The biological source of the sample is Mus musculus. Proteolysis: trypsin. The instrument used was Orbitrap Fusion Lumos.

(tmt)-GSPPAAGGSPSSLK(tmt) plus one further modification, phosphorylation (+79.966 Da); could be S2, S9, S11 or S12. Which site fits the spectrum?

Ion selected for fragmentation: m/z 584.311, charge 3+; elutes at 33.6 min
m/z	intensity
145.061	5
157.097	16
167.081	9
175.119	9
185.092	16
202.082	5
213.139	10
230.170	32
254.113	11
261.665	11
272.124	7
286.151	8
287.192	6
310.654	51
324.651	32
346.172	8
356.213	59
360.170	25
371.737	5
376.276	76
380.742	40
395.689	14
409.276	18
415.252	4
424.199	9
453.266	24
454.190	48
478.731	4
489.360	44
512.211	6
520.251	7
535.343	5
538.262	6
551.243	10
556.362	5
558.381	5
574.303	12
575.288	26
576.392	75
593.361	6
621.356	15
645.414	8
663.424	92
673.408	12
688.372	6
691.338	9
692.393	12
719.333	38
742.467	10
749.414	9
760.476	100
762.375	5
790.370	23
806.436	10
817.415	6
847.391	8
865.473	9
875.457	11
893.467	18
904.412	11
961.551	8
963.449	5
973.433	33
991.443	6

Take b2 at 454.190, b5 at 719.333 and b6 at 790.370: this evidence fits S2 and not S9. The evidence from b2 at 454.190, y4 at 663.424 and y5 at 760.476 fits S2 and not S11. With the modification on S2 there is a fit to y3 at 576.392, y4 at 663.424 and y5 at 760.476; with it on S12 there is not. site: S2 | peptide: (tmt)-GS(ph)PPAAGGSPSSLK(tmt).

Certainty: 0.99
Fragment annotation: int. GS = 145.06; int. SP-28 = 157.10; int. SP-18 = 167.08; int. SP = 185.09; int. GGS = 202.08; intact tag = 230.17; int. SPS-18 = 254.11; int. SPS = 272.12; b1 = 287.19; b2-98 = 356.21; y5-18(2+) = 371.74; y1 = 376.28; y5(2+) = 380.74; y6-18(2+) = 415.25; b3-98 = 453.27; b2 = 454.19; y2 = 489.36; b3 = 551.24; y3-18 = 558.38; y3 = 576.39; b5-98 = 621.36; y4-18 = 645.41; y4 = 663.42; a5 = 691.34; b6-98 = 692.39; b5 = 719.33; y5-18 = 742.47; b7-98 = 749.41; y5 = 760.48; a6 = 762.38; b6 = 790.37; b8-98 = 806.44; b7 = 847.39; b9-98 = 893.47; b8 = 904.41; y8 = 961.55; a9 = 963.45; b9-18 = 973.43; b9 = 991.44